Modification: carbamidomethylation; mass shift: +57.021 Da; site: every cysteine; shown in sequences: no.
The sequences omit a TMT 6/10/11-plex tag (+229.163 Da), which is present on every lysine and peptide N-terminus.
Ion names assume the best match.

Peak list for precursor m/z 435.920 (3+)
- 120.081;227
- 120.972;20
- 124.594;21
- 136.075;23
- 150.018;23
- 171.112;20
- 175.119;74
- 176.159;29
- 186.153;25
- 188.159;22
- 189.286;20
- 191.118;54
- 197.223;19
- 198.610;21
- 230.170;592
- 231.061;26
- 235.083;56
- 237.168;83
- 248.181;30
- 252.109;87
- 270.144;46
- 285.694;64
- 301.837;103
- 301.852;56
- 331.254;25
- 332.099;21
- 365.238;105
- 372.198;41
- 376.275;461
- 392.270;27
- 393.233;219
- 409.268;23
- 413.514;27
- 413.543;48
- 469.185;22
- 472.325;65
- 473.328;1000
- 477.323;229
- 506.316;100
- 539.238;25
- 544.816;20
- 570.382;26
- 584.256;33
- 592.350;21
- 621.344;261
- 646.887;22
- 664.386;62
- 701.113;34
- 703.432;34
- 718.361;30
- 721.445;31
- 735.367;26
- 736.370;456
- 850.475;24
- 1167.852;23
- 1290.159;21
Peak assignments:
y1 +K 376.275
y2 +P 473.328
y2++ 237.168
y3 +P 570.382
y3++ 285.694
b1 +Y 393.233
b2 +L 506.316
b3 +D 621.344
b4 +D 736.370
b4-H2O 718.361
a1 365.238
DD internal 231.061
immonium Y 136.075
whole tag 230.170
What it could be:
  YLDDPPK (99%)
Modifications: only the fixed ones
Matched intensity: 65%
Bond coverage: 6 of 6
From protein: Metalloprotease (A0A0E3IRT4)
Measured neutral mass: 1304.738 Da
Residues the ladder does not order: none

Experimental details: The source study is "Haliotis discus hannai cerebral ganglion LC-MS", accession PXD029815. The sample was obtained from Haliotis discus hannai. The sample: run type: fraction series; material: cerebral ganglion; time of day: 00:00 (group D) and 12:00 (group L) mixed in TMT set. The proteins were cleaved with trypsin. Spectra were acquired by HCD fragmentation; the instrument was LTQ FT.